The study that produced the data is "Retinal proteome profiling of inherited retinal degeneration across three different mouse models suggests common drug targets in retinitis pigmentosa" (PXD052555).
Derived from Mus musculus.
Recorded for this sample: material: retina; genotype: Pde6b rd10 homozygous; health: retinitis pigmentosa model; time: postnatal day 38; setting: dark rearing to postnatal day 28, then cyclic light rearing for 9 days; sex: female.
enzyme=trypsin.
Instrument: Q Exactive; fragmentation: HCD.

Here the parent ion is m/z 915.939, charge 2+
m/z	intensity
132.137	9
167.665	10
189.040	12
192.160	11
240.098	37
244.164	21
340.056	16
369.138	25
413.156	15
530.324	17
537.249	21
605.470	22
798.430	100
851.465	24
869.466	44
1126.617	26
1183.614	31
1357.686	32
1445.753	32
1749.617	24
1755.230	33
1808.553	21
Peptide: EQESSSGGSLAPTVQEPK
Certainty: 90%
Could also be: none close
Modifications: none
Monoisotopic mass: 1829.8643 Da
Cleavages seen: 5 of 17
Source protein: Protein disulfide-isomerase TMX3 (Tmx3, Q8BXZ1)
Protein's organism: Mus musculus
Fragment annotation: b2-H2O 240.098, y2 244.164, b3-H2O 369.138, y7 798.430, y8 869.466, y12 1183.614, y14 1357.686